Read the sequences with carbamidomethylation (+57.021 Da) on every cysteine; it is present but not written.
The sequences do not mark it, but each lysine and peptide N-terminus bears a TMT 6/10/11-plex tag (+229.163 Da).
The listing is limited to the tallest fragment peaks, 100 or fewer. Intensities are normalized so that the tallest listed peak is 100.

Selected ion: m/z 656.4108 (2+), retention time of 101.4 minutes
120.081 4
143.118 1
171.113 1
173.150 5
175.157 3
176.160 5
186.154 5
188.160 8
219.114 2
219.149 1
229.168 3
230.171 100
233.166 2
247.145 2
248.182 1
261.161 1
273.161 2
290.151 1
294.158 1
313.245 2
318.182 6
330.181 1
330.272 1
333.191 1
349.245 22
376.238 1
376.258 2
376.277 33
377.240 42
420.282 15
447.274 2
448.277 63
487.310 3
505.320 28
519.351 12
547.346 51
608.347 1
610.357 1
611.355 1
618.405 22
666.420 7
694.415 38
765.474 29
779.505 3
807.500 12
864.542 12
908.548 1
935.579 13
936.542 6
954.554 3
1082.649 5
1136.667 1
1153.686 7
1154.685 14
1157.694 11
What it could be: {"FAVFIEK": 0.99}
Modified residues: only the fixed ones; Calculated monoisotopic mass: 1310.8004 Da; Precursor error: +5.1 ppm; Matched intensity: 85%; Backbone bonds with an ion: 6 of 6; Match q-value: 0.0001; Protein: Alpha-internexin (Ina, P46660); Location: 105-111; Observed mass: 1310.807 Da
Ion assignments: y1 +K 376.277, y2 +E 505.320, y3 +I 618.405, y4 +F 765.474, y5 +V 864.542, y6 +A 935.579, b1 +F 377.240, b2 +A 448.277, b3 +V 547.346, b4 +F 694.415, b5 +I 807.500, b6 +E 936.542, y2-H2O 487.310, a1 349.245, a2 420.282, a3 519.351, a4 666.420, a5 779.505, a6 908.548, internal AV-CO 143.118, internal AV 171.113, internal VF-CO 219.149, internal FI-CO 233.166, internal VF 247.145, internal FI 261.161, internal AVF 318.182, imm(F) 120.081, intact tag 230.171

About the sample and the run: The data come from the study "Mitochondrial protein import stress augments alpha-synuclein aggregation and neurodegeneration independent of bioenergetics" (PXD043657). The sample originates from Mus musculus. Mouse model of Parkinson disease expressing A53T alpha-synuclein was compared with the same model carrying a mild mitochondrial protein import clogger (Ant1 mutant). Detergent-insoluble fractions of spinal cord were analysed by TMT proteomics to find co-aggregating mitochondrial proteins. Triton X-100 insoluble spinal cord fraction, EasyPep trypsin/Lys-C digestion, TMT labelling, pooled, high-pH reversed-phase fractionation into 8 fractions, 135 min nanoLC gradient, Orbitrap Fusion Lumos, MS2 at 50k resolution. Sample details: material: spinal cord, Triton X-100 insoluble fraction; extract: 0.5% Triton X-100 insoluble fraction. The enzyme used for digestion was trypsin. The experiment used Orbitrap Fusion Lumos as its mass spectrometer.